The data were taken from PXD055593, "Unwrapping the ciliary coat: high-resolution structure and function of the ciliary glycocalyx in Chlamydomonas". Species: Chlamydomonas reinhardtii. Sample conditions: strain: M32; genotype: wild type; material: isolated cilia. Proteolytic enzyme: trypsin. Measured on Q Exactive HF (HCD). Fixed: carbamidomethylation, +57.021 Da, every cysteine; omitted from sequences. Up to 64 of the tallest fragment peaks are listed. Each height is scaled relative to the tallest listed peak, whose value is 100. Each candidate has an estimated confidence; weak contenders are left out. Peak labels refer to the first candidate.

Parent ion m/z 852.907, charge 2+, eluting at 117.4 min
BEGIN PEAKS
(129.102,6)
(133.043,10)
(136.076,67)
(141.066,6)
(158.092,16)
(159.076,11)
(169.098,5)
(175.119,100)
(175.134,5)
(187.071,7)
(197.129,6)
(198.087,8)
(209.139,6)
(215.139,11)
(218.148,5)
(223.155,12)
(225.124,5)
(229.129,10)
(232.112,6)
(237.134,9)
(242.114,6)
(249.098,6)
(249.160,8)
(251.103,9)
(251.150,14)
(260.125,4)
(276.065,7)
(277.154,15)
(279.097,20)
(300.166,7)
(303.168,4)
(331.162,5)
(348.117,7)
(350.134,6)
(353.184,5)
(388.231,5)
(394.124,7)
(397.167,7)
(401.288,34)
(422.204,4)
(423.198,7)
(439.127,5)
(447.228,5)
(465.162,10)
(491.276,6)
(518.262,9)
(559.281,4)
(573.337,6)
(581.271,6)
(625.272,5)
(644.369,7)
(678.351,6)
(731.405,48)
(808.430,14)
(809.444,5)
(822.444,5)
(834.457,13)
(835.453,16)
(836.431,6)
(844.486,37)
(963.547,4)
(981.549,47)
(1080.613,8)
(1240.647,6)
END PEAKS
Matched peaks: 175.119 y1, 401.288 y3, 573.337 y5, 644.369 y6, 731.405 y7, 844.486 y8, 981.549 y9, 491.276 y9(2+), 1080.613 y10, 1240.647 y11, 187.071 b2, 350.134 b3, 465.162 b4, 158.092 y1-NH3, 159.076 a2, 209.139 int VH-CO, 223.155 int HL-CO, 237.134 int VH, 251.103 int DY-CO, 251.150 int HL, 276.065 int DC, 279.097 int DY, 394.124 int DYD, 397.167 int CVH, 439.127 int YDC, 133.043 C(cam) immonium, 136.076 Y immonium
Call: ADYDCVHLSAGDLLR [firm]
Modified residues: only the fixed ones | Chemical formula: C72H113N21O25S | Theoretical neutral mass: 1703.7937 Da | Matched intensity: 67% | Backbone bonds with an ion: 11 of 14 | Neutral mass: 1703.799 Da | Order taken from the database: A1-D2, G11-D12